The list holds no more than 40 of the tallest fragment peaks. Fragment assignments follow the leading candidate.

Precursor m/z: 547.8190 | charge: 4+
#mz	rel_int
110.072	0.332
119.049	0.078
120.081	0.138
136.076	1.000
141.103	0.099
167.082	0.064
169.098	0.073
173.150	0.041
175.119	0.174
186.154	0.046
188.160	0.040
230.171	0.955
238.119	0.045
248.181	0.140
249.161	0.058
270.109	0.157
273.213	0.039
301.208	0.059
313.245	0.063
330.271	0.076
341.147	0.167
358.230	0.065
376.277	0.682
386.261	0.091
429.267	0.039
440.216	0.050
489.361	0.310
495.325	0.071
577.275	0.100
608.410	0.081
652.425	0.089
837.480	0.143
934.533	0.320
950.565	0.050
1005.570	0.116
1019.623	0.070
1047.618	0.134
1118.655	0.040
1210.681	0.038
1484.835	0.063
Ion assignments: 110.072 [H immonium] | 136.076 [Y immonium] | 141.103 [a2] | 169.098 [b2] | 230.171 [whole tag] | 270.109 [int PGD] | 341.147 [b4] | 376.277 [y1] | 440.216 [int PGDAV] | 489.361 [y2] | 495.325 [int HK(tmt)] | 577.275 [int PGDAVH] | 608.410 [int HK(tmt)I] | 652.425 [y3] | 1005.570 [b8] | 1118.655 [b9]
Candidate peptides: {"APGDAVHK(tmt)IYPSAYIK(tmt)": 0.90}
Modifications: a TMT 6/10/11-plex tag on K8 and a TMT 6/10/11-plex tag on K16
Molecular formula: C97[13C]8H164N22[15N]2O26
Theoretical neutral mass: 2187.2458 Da
Bonds covered: 7 of 15
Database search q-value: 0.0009
Source protein: Mothers against decapentaplegic homolog 4 (SMAD4, Q13485)
Order not fixed by the main ion series: A1-P2, G3-D4, A5-K8, Y10-A13

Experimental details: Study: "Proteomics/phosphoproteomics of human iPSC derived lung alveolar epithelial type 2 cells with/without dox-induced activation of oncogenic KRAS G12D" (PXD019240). Sampled organism(s): Homo sapiens. Recorded for this sample: strain: iPSC line with NKX2-1 GFP and SFTPC tdTomato reporters; material: iPSC-derived alveolar epithelial type 2 cells; genotype: doxycycline-inducible KRAS G12D in AAVS1; extract: whole proteome; tmt mix: doxycycline vs vehicle. Enzyme: trypsin. The mass spectrometer used for acquisition was Q Exactive HF-X. Charge deconvolution was applied to those fragments whose charge was readable.